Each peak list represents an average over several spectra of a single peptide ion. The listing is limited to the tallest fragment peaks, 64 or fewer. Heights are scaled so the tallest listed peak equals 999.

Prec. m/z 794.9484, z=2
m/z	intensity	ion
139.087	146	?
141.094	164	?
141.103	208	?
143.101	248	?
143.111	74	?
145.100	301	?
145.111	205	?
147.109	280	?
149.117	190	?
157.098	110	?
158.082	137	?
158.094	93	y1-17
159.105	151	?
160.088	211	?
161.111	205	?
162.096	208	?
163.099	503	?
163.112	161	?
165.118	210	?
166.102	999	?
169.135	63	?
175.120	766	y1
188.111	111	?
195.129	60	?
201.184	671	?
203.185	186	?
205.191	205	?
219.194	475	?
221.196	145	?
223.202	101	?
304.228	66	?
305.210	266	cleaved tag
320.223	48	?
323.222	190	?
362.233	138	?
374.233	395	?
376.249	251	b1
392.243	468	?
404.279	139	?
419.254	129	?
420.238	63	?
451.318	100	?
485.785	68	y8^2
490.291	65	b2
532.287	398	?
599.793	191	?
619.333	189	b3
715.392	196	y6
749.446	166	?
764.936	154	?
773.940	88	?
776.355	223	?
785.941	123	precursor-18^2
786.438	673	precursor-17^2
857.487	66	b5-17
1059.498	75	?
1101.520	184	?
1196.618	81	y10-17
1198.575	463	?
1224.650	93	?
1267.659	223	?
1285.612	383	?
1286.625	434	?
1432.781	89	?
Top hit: [+304.2054]-ANEVRPVLAC[+57.0215]R, probability 99%
Molecular formula: C60[13C]7H117N22[15N]O19S | Protein: Exoribonuclease 2 (rnb, P30850) | Position in protein: 275-285

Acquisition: The origin of the sample is Escherichia coli. Fragmentation mode: HCD.